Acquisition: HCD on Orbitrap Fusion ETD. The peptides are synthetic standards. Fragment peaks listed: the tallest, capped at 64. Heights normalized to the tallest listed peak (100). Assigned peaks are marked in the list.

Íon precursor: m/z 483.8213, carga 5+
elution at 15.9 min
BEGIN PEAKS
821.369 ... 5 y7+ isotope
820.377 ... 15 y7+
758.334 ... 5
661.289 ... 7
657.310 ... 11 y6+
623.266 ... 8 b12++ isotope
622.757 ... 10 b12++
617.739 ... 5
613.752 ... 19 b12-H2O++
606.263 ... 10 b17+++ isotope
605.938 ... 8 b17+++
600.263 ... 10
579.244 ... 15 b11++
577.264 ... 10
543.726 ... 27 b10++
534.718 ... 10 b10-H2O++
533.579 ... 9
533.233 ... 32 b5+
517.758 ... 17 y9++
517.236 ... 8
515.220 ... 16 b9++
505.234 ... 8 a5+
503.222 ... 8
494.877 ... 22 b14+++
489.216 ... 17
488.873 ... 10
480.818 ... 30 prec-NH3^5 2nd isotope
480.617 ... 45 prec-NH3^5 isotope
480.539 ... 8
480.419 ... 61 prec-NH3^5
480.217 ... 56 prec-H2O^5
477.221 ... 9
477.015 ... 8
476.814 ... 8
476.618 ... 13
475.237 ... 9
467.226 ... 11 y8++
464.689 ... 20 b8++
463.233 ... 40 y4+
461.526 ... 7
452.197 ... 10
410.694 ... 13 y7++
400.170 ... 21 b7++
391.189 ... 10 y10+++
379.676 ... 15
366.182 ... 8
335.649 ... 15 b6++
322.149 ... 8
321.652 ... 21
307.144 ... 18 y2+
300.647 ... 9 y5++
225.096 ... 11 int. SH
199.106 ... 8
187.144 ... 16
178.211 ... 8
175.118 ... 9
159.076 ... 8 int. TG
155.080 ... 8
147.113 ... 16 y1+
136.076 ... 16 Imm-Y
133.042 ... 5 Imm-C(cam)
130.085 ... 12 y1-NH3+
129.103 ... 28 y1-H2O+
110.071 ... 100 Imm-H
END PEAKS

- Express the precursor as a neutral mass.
  2414.070 Da [(m/z − 1.00728) × 5].

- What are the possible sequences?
  RDSSSHEETGASHTLYGHGVC[Carbamidomethyl]K
Match confidence: 0.99

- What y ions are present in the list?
  y1, y2, y4, y5, y6, y7, y8, y9 and y10.

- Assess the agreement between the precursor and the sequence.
  The mass error is +1.3 ppm, as the calculated m/z is 483.8207.

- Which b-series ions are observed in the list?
  b5, b6, b7, b8, b9, b10, b11, b12, b14 and b17.

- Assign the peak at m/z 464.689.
  The peak at m/z 464.689 comes from b8++, that is, the first 8 residues (RDSSSHEE), charge 2+.